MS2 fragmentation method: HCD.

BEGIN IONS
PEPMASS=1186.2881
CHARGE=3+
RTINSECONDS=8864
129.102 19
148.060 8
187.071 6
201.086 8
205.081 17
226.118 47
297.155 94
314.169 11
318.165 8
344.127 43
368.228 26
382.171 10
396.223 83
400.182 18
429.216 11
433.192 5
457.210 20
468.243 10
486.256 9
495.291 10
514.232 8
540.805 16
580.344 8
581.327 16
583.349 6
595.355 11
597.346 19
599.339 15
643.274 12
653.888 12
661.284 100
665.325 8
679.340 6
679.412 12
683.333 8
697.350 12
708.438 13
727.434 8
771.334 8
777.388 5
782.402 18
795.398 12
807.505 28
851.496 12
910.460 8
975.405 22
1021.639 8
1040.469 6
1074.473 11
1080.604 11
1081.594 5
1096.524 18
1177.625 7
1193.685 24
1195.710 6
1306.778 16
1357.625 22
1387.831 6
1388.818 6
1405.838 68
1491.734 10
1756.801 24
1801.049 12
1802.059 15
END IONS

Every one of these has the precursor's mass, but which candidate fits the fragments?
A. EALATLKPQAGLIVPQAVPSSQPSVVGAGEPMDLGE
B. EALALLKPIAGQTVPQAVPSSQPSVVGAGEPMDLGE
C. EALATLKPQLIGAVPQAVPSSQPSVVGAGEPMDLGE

Option A, EALATLKPQAGLIVPQAVPSSQPSVVGAGEPMDLGE.

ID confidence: 99%
Peak labels: 148.060 y1; 187.071 y2-H2O; 201.086 b2; 205.081 y2; 226.118 internal-PQ; 297.155 internal-PQA; 314.169 b3; 318.165 y3; 344.127 internal-PMD; 396.223 internal-VPQA; 400.182 internal-PSSQ; 433.192 y4; 457.210 internal-PMDL; 468.243 b5-H2O; 486.256 b5; 514.232 internal-PMDLG; 540.805 b11 2+; 580.344 internal-PQAGLI; 581.327 b6-H2O; 597.346 b12 2+; 599.339 b6; 643.274 y6-H2O; 653.888 b13 2+; 661.284 y6; 727.434 b7; 851.496 b17 2+; 975.405 y10; 1074.473 y11; 1080.604 b11; 1193.685 b12; 1306.778 b13; 1357.625 y14; 1387.831 b14-H2O; 1388.818 b14-NH3; 1405.838 b14; 1756.801 y18; 1801.049 b18; 1802.059 b18 isotope